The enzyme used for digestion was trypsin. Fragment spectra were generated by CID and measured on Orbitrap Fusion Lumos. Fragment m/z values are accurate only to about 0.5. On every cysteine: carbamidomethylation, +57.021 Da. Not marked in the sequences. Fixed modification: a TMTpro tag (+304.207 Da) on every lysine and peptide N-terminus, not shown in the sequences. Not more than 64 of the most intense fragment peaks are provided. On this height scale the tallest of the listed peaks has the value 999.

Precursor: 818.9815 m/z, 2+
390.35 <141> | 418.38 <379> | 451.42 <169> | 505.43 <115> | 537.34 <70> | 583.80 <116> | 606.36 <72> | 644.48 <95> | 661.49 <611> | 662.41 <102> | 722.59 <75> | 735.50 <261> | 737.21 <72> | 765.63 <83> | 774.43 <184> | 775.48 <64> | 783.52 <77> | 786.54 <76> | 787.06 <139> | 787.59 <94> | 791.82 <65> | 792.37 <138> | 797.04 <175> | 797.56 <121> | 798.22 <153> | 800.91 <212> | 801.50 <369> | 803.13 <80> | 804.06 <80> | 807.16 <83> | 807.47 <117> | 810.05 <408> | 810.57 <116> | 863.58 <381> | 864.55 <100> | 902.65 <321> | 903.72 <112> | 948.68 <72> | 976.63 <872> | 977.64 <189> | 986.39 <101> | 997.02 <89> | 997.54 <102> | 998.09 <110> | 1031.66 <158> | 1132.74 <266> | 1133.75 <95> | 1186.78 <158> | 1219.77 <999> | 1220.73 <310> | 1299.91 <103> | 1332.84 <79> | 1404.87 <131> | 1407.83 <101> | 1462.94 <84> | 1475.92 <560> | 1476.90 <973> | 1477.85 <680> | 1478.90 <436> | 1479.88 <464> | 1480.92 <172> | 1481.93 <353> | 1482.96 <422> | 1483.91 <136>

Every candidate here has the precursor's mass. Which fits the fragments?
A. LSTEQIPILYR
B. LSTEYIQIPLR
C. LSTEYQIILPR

Choice A, LSTEQIPILYR. The counts of b and y ions that match are 16 for A, 10 for B and 10 for C.

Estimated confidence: 99%
Assigned peaks: a1 (390.35); b1 (418.38); y3 (451.42); b2 (505.43); b3 (606.36); y5-17 (644.48); y5 (661.49); y5 M+1 (662.41); b4 (735.50); y6 (774.43); y6 M+1 (775.48); precursor-18^2+ (810.05); b5 (863.58); b5 M+1 (864.55); y7 (902.65); y7 M+1 (903.72); a6 (948.68); b6 (976.63); b6 M+1 (977.64); y8 (1031.66); y9 (1132.74); y9 M+1 (1133.75); b8 (1186.78); y10 (1219.77); y10 M+1 (1220.73); b9 (1299.91); b10 (1462.94)